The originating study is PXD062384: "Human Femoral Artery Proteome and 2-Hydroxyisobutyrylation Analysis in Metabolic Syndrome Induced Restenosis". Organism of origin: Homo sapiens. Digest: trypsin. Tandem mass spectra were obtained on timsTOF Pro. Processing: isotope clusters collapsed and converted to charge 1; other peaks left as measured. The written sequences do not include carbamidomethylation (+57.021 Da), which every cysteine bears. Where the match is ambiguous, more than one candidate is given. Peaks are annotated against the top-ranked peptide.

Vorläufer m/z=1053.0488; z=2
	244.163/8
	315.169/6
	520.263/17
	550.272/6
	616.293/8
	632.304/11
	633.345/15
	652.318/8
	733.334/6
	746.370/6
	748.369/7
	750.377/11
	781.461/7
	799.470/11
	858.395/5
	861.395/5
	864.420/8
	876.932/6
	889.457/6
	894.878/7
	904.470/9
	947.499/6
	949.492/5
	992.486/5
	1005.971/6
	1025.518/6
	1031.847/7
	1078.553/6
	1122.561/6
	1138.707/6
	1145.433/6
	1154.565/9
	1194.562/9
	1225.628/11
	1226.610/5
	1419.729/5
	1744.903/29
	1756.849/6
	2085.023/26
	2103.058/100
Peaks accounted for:
ion	m/z
y2	244.163
b8-H2O	781.461
b8	799.470
y8	889.457
y13	1419.729
Top candidate: LTFPGGLLIGCSPGFMNVPK (uncertain)